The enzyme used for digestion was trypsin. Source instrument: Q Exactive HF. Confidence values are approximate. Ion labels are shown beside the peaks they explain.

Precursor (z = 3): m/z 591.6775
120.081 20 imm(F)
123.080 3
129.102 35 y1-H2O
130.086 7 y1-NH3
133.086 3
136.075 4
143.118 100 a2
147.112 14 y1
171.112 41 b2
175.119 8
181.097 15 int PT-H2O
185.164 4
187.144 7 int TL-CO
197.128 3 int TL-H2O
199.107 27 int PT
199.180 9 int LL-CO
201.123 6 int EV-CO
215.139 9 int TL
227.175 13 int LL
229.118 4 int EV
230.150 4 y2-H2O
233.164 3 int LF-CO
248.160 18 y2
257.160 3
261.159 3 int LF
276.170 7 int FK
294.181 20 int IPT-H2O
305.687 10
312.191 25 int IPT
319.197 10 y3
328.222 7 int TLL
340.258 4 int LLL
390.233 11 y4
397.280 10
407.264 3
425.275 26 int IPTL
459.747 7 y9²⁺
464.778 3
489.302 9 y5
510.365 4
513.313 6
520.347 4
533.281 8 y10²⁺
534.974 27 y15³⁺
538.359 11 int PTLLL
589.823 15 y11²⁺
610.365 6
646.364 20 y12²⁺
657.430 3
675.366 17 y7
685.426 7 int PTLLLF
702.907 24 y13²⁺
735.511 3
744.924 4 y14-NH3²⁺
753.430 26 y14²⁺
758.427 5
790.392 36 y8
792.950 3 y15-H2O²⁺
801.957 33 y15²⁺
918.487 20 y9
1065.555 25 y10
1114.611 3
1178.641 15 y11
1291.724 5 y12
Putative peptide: GIPTLLLFKN[Deamidated]GEVAATK 99%
Modified residues: deamidation on N10
Chemical formula: C82H137N19O24
Calculated monoisotopic mass: 1772.0084 Da
Error: +1.3 ppm
Share of listed intensity explained: 90%
Neutral mass: 1772.011 Da
Stretches of unproven order: G1-I2, G11-E12